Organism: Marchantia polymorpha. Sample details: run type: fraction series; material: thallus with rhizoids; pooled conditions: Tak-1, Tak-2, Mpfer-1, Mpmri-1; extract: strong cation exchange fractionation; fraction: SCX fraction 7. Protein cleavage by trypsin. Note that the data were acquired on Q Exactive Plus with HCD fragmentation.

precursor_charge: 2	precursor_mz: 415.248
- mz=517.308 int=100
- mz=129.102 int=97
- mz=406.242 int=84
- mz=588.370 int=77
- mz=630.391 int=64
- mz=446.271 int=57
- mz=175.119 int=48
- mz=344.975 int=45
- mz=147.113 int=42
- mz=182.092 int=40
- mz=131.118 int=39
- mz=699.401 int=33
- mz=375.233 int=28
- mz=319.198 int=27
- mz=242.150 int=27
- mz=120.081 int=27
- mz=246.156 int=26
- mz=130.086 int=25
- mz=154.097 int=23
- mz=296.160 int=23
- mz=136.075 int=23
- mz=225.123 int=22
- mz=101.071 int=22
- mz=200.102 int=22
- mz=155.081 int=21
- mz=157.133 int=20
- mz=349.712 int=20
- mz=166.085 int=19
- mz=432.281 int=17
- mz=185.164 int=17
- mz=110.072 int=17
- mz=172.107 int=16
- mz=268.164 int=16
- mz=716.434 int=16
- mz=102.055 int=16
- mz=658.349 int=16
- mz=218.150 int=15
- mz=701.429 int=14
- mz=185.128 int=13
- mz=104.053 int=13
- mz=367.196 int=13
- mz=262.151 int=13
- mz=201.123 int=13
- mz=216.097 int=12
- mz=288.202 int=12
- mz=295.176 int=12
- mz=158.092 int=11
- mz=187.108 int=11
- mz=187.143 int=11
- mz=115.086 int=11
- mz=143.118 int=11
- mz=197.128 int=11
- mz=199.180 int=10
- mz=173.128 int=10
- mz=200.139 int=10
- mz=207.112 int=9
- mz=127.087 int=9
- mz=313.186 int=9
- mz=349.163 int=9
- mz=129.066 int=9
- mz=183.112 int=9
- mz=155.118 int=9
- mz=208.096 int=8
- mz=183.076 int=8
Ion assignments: y1 +R 175.119 | y2 +S 262.151 | y3 +L 375.233 | y4 +A 446.271 | y5 +A 517.308 | y6 +I 630.391 | y7 +A 701.429 | b2 +QA 200.102 | b3 +I 313.186 | y1-NH3 158.092 | b2-H2O 182.092 | b2-NH3 183.076 | b3-H2O 295.176 | b3-NH3 296.160 | b4-NH3 367.196 | a1 101.071 | a2 172.107 | precursor-H2O++ 406.242
Sequence: QAIAALSR
P(correct): 99%
Elemental formula: C35H64N12O11; Calculated mass: 828.4818 Da; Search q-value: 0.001; Protein: Rab3 GTPase-activating protein catalytic subunit (AXG93_2016s1320, A0A176VVE6); Protein positions: 688-695; Protein's organism: Marchantia polymorpha; Neutral mass: 828.481 Da